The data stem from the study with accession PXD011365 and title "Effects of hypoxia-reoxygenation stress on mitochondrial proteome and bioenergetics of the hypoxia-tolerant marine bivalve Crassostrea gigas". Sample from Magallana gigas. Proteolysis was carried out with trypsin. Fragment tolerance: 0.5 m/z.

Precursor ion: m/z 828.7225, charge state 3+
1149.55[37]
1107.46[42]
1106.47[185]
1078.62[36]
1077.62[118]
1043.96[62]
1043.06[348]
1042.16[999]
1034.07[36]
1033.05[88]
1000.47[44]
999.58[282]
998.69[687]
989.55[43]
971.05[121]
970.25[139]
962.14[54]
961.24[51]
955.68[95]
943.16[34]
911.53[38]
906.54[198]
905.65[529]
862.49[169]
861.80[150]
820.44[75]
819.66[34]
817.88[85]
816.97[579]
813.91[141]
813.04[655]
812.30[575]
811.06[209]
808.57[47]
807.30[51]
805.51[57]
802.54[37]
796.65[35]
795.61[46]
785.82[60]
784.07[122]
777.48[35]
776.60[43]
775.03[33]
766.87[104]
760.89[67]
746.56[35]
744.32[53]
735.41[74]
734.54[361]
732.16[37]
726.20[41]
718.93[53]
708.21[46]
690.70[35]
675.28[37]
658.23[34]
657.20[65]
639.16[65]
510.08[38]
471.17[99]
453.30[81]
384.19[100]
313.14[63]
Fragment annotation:
746.56: y6
734.54: y12^2+
784.07: y13^2+
861.80: y15^2+
905.65: y16^2+
970.25: y17^2+
998.69: y18^2+
1042.16: y19^2+
1077.62: y20^2+
1106.47: y21^2+
1149.55: y22^2+
766.87: y22^3+
675.28: b8
1033.05: y19-18^2+
313.14: b4-18
384.19: b5-18
471.17: b6-18
744.32: b9-18
812.30: b17^2+ or y14^2+
Possible sequences:
- EGSGASGESVGVSNLEYDSVKQER | confident
Modifications: none
Molecular formula: C101H162N30O43
Bonds covered: 11 of 23
Neutral mass: 2483.146 Da
Residues the ladder does not order: E1-G2, V10-G11, S13-D18, S19-R24